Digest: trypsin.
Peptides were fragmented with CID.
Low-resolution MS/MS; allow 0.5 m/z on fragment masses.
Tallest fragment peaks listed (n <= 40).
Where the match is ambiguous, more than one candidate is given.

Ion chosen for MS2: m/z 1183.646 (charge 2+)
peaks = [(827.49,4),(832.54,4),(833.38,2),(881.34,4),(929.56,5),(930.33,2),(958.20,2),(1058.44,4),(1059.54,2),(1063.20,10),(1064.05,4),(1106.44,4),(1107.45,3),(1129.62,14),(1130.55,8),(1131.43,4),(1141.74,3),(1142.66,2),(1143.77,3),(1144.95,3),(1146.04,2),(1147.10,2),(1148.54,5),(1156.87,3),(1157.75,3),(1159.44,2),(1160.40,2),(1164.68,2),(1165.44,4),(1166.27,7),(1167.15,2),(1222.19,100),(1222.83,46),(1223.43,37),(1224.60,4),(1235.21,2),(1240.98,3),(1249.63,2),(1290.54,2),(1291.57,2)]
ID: KIPIGPPPPPSGGLPGTLNSDQAR - 90%
Chemical formula: C105H172N30O32; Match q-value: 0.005; Precursor neutral mass: 2365.277 Da; Residues the ladder does not order: K1-I2, P3-L14, P15-R24
Identified fragments: {"y10": 1058.44, "y10 isotope": 1059.54, "y22 2+": 1063.20}